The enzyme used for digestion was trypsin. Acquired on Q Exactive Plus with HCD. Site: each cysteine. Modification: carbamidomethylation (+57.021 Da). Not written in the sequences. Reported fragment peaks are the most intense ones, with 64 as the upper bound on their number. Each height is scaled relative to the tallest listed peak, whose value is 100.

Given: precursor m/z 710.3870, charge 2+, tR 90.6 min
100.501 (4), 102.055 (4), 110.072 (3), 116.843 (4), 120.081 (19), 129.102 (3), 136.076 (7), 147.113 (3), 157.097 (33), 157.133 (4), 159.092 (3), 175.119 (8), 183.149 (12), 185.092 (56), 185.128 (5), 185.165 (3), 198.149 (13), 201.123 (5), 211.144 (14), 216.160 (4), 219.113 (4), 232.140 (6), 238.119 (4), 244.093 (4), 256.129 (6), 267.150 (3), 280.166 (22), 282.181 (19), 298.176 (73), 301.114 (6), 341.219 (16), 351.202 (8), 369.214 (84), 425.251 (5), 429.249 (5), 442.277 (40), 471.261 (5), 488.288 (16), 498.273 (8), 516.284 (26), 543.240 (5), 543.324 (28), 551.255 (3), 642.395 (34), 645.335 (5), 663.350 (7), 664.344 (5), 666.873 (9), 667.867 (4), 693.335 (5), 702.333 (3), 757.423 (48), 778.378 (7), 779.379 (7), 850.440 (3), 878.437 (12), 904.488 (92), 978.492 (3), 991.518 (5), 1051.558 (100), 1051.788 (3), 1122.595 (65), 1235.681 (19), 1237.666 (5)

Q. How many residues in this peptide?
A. Length: 13 residues.

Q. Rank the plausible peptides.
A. SPLAFFDVTPLGR - 99%

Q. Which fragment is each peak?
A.
- 120.081: Imm-F
- 157.097: a2
- 157.133: internal LA-CO
- 175.119: y1
- 183.149: internal PL-CO
- 185.092: b2
- 185.128: internal LA
- 201.123: internal VT
- 211.144: internal PL
- 219.113: internal AF
- 232.140: y2
- 280.166: b3-H2O
- 282.181: internal PLA
- 298.176: b3
- 341.219: a4
- 351.202: b4-H2O
- 369.214: b4
- 425.251: y4-NH3
- 429.249: internal PLAF
- 442.277: y4
- 488.288: a5
- 498.273: b5-H2O
- 516.284: b5
- 543.324: y5
- 642.395: y6
- 645.335: b6-H2O
- 663.350: b6
- 666.873: y12 2+
- 757.423: y7
- 778.378: b7
- 779.379: b7 isotope
- 904.488: y8
- 978.492: b9
- 1051.558: y9
- 1122.595: y10
- 1235.681: y11

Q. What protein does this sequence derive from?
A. ABC-type glutathione-S-conjugate transporter (WBGene00096460, A0A2A6B4V1, Pristionchus pacificus), residues 1250 to 1262.

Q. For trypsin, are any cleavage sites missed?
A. No missed cleavages.